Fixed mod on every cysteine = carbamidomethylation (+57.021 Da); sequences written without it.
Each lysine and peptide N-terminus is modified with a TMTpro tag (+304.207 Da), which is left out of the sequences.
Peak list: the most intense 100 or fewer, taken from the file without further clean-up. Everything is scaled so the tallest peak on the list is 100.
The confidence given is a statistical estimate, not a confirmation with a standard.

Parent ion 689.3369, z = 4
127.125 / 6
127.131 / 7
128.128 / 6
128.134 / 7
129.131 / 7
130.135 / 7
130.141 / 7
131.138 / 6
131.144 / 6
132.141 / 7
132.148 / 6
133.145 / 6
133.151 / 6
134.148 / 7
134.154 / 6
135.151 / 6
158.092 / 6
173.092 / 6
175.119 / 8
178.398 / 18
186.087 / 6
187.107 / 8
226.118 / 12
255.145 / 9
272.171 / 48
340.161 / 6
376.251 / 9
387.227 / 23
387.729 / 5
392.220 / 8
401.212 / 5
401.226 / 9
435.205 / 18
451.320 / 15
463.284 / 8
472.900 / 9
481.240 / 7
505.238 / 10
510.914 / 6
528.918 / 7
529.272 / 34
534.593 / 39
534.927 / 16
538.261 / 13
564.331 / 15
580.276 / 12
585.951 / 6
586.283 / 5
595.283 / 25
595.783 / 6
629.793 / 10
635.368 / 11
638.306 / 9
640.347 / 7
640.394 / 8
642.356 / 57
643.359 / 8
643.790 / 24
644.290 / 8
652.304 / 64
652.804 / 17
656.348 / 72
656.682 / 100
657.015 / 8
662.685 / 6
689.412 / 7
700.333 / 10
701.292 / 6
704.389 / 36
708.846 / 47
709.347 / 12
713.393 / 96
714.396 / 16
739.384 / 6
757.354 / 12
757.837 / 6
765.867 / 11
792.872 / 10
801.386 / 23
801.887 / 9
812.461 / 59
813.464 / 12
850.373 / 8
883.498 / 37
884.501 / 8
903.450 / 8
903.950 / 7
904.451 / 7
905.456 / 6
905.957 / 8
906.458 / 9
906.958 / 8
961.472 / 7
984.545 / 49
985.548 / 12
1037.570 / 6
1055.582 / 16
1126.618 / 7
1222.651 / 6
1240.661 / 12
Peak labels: 127.125 (reporter ion), 127.131 (reporter ion), 128.128 (reporter ion), 128.134 (reporter ion), 129.131 (reporter ion), 130.135 (reporter ion), 130.141 (reporter ion), 131.138 (reporter ion), 131.144 (reporter ion), 132.141 (reporter ion), 132.148 (reporter ion), 133.145 (reporter ion), 133.151 (reporter ion), 134.148 (reporter ion), 134.154 (reporter ion), 135.151 (reporter ion), 158.092 (y1-17), 175.119 (y1), 255.145 (y2-17), 272.171 (y2), 376.251 (b1), 401.212 (y3), 463.284 (b2), 529.272 (y4), 564.331 (b3), 635.368 (b4), 642.356 (y5), 643.359 (y5 13C), 704.389 (b5-98), 713.393 (y6), 714.396 (y6 13C), 812.461 (y7), 813.464 (y7 13C), 883.498 (y8), 884.501 (y8 13C), 961.472 (b7-98), 984.545 (y9), 985.548 (y9 13C), 1037.570 (y10-18), 1055.582 (y10), 1126.618 (y11), 1222.651 (y12-18), 1240.661 (y12)
ID: ASTAS[+79.9663]PCNNNINAATAVALQEPR
Chance of being right: 99%
Modifications: phosphorylation on S5; Monoisotopic mass: 2753.3128 Da; Intensity explained: 45%; Cleavages seen: 16 of 22; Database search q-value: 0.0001; Measured neutral mass: 2753.318 Da; Order not fixed by the main ion series: S5-I11

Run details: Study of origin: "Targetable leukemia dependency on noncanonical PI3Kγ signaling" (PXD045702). Sample organism: Homo sapiens. Sample details: extract: phosphopeptide enrichment (Fe-NTA). Enzymatic digestion was performed using trypsin. Fragment spectra were generated by HCD and measured on Orbitrap Fusion Lumos.